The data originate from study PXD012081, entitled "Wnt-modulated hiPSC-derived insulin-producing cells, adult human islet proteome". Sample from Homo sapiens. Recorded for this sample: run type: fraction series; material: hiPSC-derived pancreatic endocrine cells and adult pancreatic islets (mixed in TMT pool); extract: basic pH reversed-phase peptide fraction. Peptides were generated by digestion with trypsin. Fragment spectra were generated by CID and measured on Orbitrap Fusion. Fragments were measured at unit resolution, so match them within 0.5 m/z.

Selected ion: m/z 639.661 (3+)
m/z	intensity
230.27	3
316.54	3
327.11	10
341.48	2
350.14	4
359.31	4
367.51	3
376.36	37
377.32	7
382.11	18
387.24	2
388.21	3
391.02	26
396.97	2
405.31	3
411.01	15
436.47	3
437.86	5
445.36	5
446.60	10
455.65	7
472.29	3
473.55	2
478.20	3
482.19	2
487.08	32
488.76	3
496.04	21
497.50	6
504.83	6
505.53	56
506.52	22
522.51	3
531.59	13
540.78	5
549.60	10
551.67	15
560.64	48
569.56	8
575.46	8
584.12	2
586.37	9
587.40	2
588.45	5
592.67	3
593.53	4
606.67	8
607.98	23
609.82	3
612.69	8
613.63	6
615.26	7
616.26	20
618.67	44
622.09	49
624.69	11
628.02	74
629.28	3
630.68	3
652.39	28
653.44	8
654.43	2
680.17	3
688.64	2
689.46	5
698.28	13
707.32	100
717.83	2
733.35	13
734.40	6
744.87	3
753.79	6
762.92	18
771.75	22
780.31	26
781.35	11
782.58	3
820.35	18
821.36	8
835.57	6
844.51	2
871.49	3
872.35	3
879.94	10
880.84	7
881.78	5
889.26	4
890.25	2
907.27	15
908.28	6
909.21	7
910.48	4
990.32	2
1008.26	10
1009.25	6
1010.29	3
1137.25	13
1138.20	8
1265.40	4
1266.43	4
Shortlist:
1. [+229.1629]-ELNFSSTEQM[+15.9949]EK[+229.1629] (99%)
Formula: C76[13C]8H135N17[15N]2O29S | Calculated monoisotopic mass: 1915.9603 Da | Bonds covered: 10 of 11 | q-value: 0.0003 | From protein: Retinal rod rhodopsin-sensitive cGMP 3',5'-cyclic phosphodiesterase subunit delta (PDE6D, O43924) | Residues: 62-73 | Taxon: Homo sapiens | Measured neutral mass: 1915.961 Da | Order not fixed by the main ion series: E1-L2
Ion assignments:
ion	m/z
b(10)++	707.32
y(6)++ or y(2)	505.53
b(8)-H2O++	560.64
y(1)	376.36
y(3)	652.39
y(4)	780.31
b(5)	820.35
b(6)	907.27
b(8)	1137.25
b(4)	733.35
y(4) iso1	781.35
y(7)++	549.60
b(7)	1008.26
b(3)	586.37
b(5) iso1	821.36
b(8)++	569.56
b(8) iso1	1138.20
y(3) iso1	653.44
y(1) iso1	377.32
b(6) iso1	908.28
b(7) iso1	1009.25
b(4) iso1	734.40
b(9)	1265.40
b(9) iso1	1266.43
y(8)++	592.67
b(2)	472.29
b(3) iso1	587.40